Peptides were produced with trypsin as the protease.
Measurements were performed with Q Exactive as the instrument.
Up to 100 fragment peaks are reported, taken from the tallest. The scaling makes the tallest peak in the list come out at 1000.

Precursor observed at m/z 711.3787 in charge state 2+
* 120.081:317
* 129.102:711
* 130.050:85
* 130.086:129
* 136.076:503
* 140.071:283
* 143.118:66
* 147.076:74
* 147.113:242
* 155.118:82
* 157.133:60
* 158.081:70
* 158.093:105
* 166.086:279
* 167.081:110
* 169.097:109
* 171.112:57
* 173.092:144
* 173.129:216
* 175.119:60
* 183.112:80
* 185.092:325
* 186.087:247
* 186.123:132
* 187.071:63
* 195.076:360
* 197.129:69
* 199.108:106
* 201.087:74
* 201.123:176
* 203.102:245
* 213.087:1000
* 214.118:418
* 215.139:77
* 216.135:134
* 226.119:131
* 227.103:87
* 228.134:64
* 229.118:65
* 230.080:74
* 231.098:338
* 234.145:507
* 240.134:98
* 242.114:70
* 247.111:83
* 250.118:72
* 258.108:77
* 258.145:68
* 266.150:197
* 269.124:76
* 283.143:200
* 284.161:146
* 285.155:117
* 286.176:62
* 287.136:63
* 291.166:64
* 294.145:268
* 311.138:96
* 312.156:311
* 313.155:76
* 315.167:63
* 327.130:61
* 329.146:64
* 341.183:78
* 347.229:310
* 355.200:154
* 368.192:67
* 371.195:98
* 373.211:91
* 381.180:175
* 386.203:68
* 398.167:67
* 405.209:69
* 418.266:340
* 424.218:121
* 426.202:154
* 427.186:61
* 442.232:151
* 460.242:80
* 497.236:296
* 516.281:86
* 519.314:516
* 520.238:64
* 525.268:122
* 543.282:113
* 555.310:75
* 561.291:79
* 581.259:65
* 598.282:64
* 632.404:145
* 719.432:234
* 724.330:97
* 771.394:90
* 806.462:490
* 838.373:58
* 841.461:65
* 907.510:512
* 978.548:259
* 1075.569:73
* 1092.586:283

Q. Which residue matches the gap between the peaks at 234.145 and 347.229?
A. A gap of 113.084 fits leucine or isoleucine (L/I), residue mass 113.084.

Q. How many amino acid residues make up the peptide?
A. It has 14 residues.

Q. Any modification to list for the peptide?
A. The answer is no.

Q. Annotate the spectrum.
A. 147.11: y1 | 234.15: y2 | 347.23: y3 | 418.27: y4 | 519.31: y5 | 632.40: y6 | 719.43: y7 | 806.46: y8 | 907.51: y9 | 978.55: y10 | 1092.59: y11 | 231.10: b2 | 129.10: y1-18 | 130.09: y1-17 | 216.14: y2-18 | 1075.57: y11-17 | 213.09: b2-18 | 312.16: b3-18 | 426.20: b4-18 | 427.19: b4-17 | 497.24: b5-18 | 598.28: b6-18 | 203.10: a2 | 269.12: internal NAT-18 | 285.16: internal VNA | 286.18: internal ITA | 287.14: internal NAT | 315.17: internal TVN | 373.21: internal SITA | 386.20: internal TVNA

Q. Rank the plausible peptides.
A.
1) ETVNATSSITALSK | 0.99

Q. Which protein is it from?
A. Elongation factor 2 (AA0117_g10212, A0A177DKK1, Alternaria alternata), residues 565 to 578.

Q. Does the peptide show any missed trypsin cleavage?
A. No missed cleavages.

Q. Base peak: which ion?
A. The peak at m/z 213.087 is the ion b2-18, which here means the first 2 residues (ET), charge 1+ after loss of water.

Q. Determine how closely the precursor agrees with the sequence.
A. The mass error is +1.3 ppm, as the calculated m/z is 711.3777.